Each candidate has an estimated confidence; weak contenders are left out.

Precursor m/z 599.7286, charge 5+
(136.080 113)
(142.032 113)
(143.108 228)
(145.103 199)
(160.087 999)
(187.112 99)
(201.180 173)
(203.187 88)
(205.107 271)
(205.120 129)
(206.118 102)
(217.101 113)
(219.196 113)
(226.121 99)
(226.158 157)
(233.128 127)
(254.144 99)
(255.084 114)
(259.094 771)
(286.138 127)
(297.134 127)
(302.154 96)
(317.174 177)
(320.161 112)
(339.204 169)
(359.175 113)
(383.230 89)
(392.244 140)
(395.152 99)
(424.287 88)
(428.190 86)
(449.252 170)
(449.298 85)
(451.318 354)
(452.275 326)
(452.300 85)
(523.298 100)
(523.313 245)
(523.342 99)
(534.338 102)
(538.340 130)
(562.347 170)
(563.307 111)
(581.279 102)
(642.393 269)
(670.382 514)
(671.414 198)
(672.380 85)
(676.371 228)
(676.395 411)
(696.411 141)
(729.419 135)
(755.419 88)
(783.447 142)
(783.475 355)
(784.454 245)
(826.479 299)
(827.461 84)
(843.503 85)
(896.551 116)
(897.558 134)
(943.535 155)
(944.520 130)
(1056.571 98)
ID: (itraq8)-SGLNPSTLLDVLDLGAIANPMFK(itraq8)
Estimated confidence: fairly confident
Modifications: an iTRAQ 8-plex tag on the N-terminus and an iTRAQ 8-plex tag on K23; Molecular formula: C121[13C]14H224N32[15N]2O39S; Theoretical neutral mass: 2993.6721 Da; Error: -21.8 ppm; Share of listed intensity explained: 13%; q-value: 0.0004; Residues whose order the peaks leave open: G2-L3, P5-N19, M21-F22
Identified fragments: 451.318 [y1]; 729.419 [y3]; 826.479 [y4]; 392.244 [b1]; 562.347 [b3]; 676.395 [b4]

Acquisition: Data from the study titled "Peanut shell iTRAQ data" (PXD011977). Sample species: Arachis hypogaea. Digested with trypsin. Analysis was carried out on TripleTOF 5600.